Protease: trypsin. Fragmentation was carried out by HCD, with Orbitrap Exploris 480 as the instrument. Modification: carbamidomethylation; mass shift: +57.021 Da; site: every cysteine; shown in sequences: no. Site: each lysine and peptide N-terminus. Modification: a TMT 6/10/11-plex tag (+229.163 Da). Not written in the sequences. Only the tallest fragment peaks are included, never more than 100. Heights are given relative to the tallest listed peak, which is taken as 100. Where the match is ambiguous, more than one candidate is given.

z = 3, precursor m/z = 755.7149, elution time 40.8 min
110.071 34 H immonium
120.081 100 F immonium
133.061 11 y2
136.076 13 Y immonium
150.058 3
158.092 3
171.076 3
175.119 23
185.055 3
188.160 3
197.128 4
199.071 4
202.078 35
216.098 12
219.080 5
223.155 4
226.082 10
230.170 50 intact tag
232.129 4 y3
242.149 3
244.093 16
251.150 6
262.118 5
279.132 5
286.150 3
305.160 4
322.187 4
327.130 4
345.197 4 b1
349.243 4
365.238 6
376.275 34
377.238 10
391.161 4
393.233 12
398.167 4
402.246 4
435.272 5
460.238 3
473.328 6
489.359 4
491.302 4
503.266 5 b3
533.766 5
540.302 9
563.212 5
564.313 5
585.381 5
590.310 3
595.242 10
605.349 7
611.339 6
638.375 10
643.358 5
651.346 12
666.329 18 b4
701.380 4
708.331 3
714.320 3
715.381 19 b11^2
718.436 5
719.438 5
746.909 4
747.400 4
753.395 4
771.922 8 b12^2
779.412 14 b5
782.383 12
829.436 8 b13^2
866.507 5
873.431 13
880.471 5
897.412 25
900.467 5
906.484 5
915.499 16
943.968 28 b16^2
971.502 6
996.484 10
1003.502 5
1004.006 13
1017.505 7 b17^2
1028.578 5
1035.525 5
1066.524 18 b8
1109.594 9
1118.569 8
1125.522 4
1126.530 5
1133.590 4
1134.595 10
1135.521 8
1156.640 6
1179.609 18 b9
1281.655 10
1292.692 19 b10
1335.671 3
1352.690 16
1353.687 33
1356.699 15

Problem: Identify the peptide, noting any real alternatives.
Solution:
1. DASYITGEIIHIN(+0.98)GGDFVGG | 0.98